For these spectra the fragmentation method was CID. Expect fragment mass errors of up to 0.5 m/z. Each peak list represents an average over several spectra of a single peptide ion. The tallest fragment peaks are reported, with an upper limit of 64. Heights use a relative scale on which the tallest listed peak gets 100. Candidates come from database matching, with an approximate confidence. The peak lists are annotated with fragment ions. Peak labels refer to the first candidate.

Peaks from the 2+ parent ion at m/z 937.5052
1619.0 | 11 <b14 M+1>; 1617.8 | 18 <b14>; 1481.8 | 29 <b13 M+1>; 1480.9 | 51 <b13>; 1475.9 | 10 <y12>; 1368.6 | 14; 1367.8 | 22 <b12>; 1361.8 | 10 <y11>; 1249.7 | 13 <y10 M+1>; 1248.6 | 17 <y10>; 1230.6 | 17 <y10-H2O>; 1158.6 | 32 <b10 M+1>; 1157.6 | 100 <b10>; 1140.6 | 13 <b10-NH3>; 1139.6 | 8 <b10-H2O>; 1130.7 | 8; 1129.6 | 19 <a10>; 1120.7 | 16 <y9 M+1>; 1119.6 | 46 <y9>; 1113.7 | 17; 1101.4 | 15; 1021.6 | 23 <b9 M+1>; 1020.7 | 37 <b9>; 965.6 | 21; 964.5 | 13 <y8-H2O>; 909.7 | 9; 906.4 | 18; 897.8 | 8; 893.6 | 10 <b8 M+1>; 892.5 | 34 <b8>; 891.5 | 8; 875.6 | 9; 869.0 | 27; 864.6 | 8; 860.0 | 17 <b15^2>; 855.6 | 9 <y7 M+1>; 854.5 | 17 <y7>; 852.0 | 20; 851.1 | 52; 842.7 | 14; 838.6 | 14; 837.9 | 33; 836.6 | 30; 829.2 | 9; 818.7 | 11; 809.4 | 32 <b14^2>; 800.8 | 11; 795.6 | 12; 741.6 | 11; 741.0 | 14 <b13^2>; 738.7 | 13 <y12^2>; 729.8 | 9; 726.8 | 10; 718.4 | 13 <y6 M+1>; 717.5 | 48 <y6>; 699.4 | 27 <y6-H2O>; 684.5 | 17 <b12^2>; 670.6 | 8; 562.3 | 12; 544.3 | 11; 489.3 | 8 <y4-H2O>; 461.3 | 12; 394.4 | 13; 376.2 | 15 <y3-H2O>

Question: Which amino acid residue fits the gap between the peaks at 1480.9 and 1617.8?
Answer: Measured gap 136.9 versus residue mass 137.1: a match to histidine (H).

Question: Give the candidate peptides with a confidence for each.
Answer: TAILNLEHQHPLIHTH
Conf.: 0.99